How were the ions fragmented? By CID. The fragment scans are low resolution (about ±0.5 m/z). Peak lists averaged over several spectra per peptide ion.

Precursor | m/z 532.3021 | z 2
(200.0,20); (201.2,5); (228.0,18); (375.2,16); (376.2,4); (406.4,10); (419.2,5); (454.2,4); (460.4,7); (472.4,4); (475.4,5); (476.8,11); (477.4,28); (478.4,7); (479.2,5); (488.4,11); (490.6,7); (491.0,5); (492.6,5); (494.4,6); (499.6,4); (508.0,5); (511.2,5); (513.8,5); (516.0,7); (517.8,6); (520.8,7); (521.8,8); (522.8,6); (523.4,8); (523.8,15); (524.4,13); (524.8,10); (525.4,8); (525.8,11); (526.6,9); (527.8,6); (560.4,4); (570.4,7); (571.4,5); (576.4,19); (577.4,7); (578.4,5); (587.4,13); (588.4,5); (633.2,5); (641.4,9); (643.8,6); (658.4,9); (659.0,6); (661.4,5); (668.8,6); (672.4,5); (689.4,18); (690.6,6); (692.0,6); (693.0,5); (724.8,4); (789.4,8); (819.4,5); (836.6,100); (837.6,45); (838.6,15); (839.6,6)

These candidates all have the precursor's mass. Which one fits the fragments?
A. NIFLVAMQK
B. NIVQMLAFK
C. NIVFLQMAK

It is A, NIFLVAMQK.

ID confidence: very strong, 99%
Fragment ions: 200.0 (a2) | 228.0 (b2) | 375.2 (b3) | 376.2 (b3 isotope) | 406.4 (y3) | 477.4 (y4) | 478.4 (y4 isotope) | 488.4 (b4) | 570.4 (b5-NH3) | 576.4 (y5) | 577.4 (y5 isotope) | 587.4 (b5) | 588.4 (b5 isotope) | 641.4 (b6-NH3) | 658.4 (b6) | 672.4 (y6-NH3) | 689.4 (y6) | 690.6 (y6 isotope) | 789.4 (b7) | 836.6 (y7) | 837.6 (y7 isotope)